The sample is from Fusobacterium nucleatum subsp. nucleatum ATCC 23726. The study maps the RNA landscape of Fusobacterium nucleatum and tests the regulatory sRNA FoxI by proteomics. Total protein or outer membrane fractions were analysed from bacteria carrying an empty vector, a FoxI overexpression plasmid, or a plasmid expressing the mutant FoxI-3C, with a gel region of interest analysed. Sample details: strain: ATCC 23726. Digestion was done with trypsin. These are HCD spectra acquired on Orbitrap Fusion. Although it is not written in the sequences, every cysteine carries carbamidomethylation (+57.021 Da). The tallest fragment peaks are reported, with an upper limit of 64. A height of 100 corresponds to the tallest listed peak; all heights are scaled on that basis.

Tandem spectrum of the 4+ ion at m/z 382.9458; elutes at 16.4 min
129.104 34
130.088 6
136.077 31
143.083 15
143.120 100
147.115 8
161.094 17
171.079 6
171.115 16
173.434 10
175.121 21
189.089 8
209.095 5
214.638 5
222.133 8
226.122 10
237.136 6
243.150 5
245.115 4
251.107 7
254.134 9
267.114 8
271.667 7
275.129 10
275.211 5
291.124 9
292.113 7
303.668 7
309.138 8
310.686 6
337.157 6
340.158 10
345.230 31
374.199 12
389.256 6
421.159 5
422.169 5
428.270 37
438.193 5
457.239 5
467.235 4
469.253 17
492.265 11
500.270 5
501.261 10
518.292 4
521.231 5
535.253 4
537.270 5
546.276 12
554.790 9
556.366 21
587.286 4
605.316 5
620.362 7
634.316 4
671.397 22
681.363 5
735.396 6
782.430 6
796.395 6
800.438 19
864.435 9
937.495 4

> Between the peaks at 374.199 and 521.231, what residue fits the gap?
For a gap of 147.032, the match is methionine (M) with oxidation, with residue mass 147.035.

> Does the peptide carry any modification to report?
Yes. Modification list: oxidation on M4.

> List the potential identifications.
VHHM(ox)IVDYENKK - secure, 99%

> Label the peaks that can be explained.
y_1-H2O+ = 129.104, y_1-NH3+ = 130.088, immonium Y = 136.077, y_1+ = 147.115, y_4+++ = 173.434, b_2+ = 237.136, y_2+ = 275.211, b_3+ = 374.199, y_3+ = 389.256, y_4-NH3+ = 501.261, y_4+ = 518.292, b_4+ = 521.231, b_5+ = 634.316, y_5+ = 681.363, y_6+ = 796.395
Looks chimeric with: GLSTGNHEDKM(ox)GIR/4 at m/z 383.44, with b_2+ = 171.115, y_1+ = 175.121, y_3+ = 345.230, y_4+ = 492.265, y_5+ = 620.362, y_7+ = 864.435